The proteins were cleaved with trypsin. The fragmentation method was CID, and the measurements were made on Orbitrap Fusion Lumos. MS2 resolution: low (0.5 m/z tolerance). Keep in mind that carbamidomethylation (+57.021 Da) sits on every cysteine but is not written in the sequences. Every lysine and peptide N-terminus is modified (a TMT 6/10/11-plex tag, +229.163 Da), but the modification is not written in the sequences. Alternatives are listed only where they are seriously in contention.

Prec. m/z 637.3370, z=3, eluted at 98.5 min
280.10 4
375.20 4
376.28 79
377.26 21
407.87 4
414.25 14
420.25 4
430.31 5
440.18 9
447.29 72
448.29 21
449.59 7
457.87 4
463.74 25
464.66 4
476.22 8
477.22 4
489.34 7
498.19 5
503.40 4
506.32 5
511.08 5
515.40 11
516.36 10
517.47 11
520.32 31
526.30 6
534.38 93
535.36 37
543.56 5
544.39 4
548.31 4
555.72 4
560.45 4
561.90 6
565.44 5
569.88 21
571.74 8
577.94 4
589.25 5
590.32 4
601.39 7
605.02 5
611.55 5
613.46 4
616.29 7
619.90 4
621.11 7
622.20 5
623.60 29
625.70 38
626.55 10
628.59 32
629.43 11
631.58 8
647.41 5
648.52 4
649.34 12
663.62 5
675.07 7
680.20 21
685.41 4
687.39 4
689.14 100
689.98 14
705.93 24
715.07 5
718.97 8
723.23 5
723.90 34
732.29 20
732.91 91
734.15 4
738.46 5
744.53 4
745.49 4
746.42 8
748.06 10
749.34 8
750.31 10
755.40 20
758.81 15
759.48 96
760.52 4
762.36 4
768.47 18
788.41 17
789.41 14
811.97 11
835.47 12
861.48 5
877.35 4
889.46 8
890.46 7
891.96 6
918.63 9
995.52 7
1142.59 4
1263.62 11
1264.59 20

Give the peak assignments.
b11²⁺ = 689.14; y3 = 534.38; y1 = 376.28; y2 = 447.29; y3 isotope = 535.36; y2 isotope = 448.29; y1 isotope = 377.26; y10-H2O = 1264.59; b12²⁺ = 732.29; b5 = 788.41; b13-H2O²⁺ = 758.81; b10 = 1263.62; b8²⁺ = 517.47; b3 = 515.40; b6 = 889.46; y9²⁺ = 561.90; y4 = 647.41; y5 = 762.36

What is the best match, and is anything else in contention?
- DGLLCTGSDDLSAK [99%]

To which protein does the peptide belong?
F-box/WD repeat-containing protein 2 (FBXW2, Q9UKT8), residues 158 to 171.